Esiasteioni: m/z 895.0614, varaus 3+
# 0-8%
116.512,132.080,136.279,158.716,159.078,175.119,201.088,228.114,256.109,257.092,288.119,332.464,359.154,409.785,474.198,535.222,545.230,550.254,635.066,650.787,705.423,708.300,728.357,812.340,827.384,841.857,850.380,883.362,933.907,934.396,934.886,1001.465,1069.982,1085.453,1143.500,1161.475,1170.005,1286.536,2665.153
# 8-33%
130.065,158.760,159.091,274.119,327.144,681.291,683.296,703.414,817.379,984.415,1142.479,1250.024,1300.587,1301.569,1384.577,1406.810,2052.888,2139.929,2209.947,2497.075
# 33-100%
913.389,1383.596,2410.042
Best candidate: WSAEASGKPSPSDPGSGTATMMNSSSR - firm, 99%
Monoisotopic mass: 2682.1650 Da
Bonds covered: 17 of 26
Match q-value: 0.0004
Species: Homo sapiens
Residues whose order the peaks leave open: S6-K8, P9-S10, P11-D13, G15-S16, N23-S26
Peak identities: 1383.596 y_14, 2410.042 y_25, 913.389 y_8, 159.091 imm. W, 2209.947 y_23, 984.415 y_9, 2497.075 y_26, 1300.587 b_13, 327.144 b_3-H2O, 681.291 y_6, 1142.479 y_11, 274.119 b_2, 683.296 y_14-H2O²⁺, 817.379 b_8, 933.907 y_19²⁺, 474.198 b_4, 650.787 b_13²⁺, 1069.982 y_22²⁺, 812.340 y_7, 1170.005 y_24²⁺, 201.088 int(AE), 1001.465 b_10, 1161.475 y_24-NH3²⁺, 850.380 b_18²⁺, 841.857 y_17²⁺, 1085.453 y_10, 256.109 b_2-H2O, 1286.536 y_13, 359.154 int(SAEA), 550.254 y_5, 545.230 b_5, 175.119 y_1, 288.119 int(SAE)

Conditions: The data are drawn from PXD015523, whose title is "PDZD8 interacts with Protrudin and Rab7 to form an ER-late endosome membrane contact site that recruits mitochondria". The sample analysed here came from Homo sapiens. DSP-crosslinked HCT116 lysates; antibody pull-down on protein G magnetic beads, on-column trypsin digestion, C18 StageTips; 50 cm PepMap column, 140 min gradient, Q Exactive Plus, data-dependent top-10 HCD; MaxQuant/Andromeda peak lists. The sample: strain: HCT116; material: cells; treatment: DSP crosslinking; extract: immunoprecipitation, on-bead tryptic digest. The protein sample was treated with trypsin for digestion. The instrument used was Q Exactive Plus. Fragment m/z values are singly charged equivalents where a charge could be assigned, and as recorded otherwise.